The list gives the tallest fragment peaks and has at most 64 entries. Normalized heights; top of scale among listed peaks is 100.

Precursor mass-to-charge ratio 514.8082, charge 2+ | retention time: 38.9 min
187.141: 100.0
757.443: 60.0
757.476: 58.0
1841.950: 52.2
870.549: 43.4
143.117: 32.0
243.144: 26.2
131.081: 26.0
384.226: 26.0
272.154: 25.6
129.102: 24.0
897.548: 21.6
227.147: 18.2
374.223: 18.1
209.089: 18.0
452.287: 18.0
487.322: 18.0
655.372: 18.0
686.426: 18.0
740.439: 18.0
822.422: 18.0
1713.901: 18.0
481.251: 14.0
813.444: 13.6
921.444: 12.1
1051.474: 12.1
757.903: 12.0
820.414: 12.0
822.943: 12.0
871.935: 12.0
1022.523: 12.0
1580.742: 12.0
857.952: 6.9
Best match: SALAQALNKL - very strong, 99%
Mods: none
Chemical formula: C45H81N13O14
Theoretical neutral mass: 1027.6026 Da
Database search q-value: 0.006
Residues whose order the peaks leave open: S1-A2, Q5-A6, N8-L10
Peaks accounted for:
187.141: 100.0 (?)
757.443: 60.0 (y7+)
757.476: 58.0 (?)
1841.950: 52.2 (?)
870.549: 43.4 (y8+)
143.117: 32.0 (?)
243.144: 26.2 (?)
131.081: 26.0 (a2+)
384.226: 26.0 (?)
272.154: 25.6 (?)
129.102: 24.0 (?)
897.548: 21.6 (?)
227.147: 18.2 (?)
374.223: 18.1 (?)
209.089: 18.0 (?)
452.287: 18.0 (?)
487.322: 18.0 (y4+)
655.372: 18.0 (b7+)
686.426: 18.0 (y6+)
740.439: 18.0 (y7-NH3+)
822.422: 18.0 (?)
1713.901: 18.0 (?)
481.251: 14.0 (?)
813.444: 13.6 (?)
921.444: 12.1 (?)
1051.474: 12.1 (?)
757.903: 12.0 (?)
820.414: 12.0 (?)
822.943: 12.0 (?)
871.935: 12.0 (?)
1022.523: 12.0 (?)
1580.742: 12.0 (?)
857.952: 6.9 (?)

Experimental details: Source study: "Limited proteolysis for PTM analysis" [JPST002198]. Cleaved with trypsin. Recorded on TripleTOF 5600.